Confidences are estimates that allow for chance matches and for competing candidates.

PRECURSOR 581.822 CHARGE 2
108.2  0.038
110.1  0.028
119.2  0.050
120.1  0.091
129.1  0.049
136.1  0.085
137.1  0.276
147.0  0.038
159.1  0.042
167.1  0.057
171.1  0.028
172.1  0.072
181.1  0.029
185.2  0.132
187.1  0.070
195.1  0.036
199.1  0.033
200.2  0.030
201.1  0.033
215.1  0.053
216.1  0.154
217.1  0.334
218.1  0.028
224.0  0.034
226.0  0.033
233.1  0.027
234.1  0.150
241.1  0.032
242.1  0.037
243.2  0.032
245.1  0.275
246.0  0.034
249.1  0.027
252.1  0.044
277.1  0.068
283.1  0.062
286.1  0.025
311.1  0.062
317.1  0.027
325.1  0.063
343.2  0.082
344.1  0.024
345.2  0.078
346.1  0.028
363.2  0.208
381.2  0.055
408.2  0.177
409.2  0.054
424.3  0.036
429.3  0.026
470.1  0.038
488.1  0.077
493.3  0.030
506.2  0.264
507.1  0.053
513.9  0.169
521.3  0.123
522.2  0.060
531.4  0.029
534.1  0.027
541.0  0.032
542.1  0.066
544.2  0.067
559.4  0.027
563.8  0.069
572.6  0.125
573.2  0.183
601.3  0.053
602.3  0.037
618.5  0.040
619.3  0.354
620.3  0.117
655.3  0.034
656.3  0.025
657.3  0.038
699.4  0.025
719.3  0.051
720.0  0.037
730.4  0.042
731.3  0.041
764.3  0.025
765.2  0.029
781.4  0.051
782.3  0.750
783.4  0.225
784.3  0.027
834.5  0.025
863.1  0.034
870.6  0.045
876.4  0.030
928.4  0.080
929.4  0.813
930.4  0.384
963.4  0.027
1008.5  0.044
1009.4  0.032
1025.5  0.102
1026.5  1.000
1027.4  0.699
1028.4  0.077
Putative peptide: K[Label:13C(6)15N(2)]PFYLYTGR[Label:13C(6)15N(4)], 99%
Modified residues: a heavy SILAC label on K1 and a heavy SILAC label on R9
Monoisotopic mass: 1161.6301 Da
Cleavages seen: 8 of 8
Protein match: Tryptophan--tRNA ligase, cytoplasmic (WARS1, P23381)
Order not shown by the fragments: none
Identified fragments: {"immonium F": 120.1, "immonium Y": 136.1, "y1-18": 167.1, "y1": 185.2, "b2-18": 216.1, "b2-17": 217.1, "b2": 234.1, "y2": 242.1, "y3": 343.2, "b3-18": 363.2, "b3": 381.2, "y4": 506.2, "y4 iso1": 507.1, "y8^2+": 513.9, "b4": 544.2, "precursor-18^2+": 572.6, "y5-18": 601.3, "y5": 619.3, "y5 iso1": 620.3, "b5": 657.3, "y6": 782.3, "y6 iso1": 783.4, "y7": 929.4, "y7 iso1": 930.4, "y8-18": 1008.5, "y8": 1026.5, "y8 iso1": 1027.4}

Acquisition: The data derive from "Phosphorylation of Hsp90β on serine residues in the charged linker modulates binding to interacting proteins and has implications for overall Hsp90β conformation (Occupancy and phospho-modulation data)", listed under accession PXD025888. Sample species: Homo sapiens. Acquisition was done on Orbitrap Fusion. MS2 resolution: low (0.5 m/z tolerance).